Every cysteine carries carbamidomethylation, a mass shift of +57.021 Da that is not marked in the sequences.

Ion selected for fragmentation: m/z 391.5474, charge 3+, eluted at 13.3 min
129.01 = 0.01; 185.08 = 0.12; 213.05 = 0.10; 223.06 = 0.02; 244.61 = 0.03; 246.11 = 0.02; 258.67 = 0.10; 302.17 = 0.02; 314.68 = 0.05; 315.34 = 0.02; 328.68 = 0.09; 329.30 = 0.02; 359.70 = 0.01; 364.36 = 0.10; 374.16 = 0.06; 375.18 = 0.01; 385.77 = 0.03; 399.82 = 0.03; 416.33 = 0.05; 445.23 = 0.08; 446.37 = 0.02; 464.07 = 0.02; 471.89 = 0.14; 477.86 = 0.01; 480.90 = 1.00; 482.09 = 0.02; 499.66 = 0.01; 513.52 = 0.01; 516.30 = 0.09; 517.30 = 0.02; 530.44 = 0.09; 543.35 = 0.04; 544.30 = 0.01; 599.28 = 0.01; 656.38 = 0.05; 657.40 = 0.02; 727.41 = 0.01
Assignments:
mz,ion
543.35,b5
656.38,b6
328.68,b6^2
727.41,b7
364.36,b7^2
399.82,b8^2
385.77,precursor-18^3
544.30,b5 isotope
657.40,b6 isotope
Best match: KEGDLLAAQ[+0.9840]AR
Reliability: fair
Alternative assignments: KEGDLLAAQAR isolated at M+1 - speculative
The 1 Da shift has two readings: isotope or deamidation.
Observed mass: 1171.620 Da

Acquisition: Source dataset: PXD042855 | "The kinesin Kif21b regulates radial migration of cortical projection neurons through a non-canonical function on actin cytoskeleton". Species sampled: Mus musculus. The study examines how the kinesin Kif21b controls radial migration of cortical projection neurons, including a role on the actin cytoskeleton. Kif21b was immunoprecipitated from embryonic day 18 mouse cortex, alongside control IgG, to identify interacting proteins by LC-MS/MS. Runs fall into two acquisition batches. Recorded for this sample: material: brain cortex; time: embryonic day 18. enzyme=trypsin. For these measurements the instrument was Orbitrap Exploris 480 and fragmentation was done by CID. MS2 resolution: low (0.5 m/z tolerance).